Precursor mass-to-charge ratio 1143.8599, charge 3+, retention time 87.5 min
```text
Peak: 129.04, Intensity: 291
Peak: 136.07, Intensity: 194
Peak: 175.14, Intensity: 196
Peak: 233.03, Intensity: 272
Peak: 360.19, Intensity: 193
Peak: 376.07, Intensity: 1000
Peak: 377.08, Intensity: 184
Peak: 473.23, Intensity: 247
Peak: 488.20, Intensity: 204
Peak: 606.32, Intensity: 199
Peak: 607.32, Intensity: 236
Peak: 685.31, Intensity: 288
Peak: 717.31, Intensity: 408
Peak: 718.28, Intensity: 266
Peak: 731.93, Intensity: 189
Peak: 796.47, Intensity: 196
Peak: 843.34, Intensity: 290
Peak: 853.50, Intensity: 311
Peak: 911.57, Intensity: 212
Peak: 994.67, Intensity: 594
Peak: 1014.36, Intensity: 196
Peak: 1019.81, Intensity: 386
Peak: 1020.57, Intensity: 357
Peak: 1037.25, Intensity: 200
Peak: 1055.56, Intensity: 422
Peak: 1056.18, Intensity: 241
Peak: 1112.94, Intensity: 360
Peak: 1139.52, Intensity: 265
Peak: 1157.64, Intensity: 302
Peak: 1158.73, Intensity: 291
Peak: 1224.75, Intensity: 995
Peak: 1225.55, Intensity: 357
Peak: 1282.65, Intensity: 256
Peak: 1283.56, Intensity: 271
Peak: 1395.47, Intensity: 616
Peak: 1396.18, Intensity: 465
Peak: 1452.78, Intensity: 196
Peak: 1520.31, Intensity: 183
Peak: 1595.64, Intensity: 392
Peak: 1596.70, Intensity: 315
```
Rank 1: YTPYDPEDPGQETN[+0.9840]VSMSFIWQSAPDIGRK
Confidence: likely
Alternatives: YTPYDPEDPGQETNVSMSFIWQ[+0.9840]SAPDIGRK (unlikely); YTPYDPEDPGQETNVSMSFIWQSAPDIGRK as its M+1 isotope (unlikely); YTPYDPEDPGQ[+0.9840]ETNVSMSFIWQSAPDIGRK (unlikely)
Peak labels (first sequence): y22++ 1224.75 | y25++ 1395.47 | y18++ 1019.81 | y10 1157.64 | y1-H2O 129.04 | y8 843.34 | y6 685.31 | y23++ 1282.65 | y4 473.23 | y28+++ 1056.18 | y16++ 911.57 | immonium Y 136.07 | y3 360.19

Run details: Proteolysis: trypsin. Instrument and fragmentation method: Orbitrap Fusion, HCD. Fragment masses are of low resolution, good to about 0.5 m/z.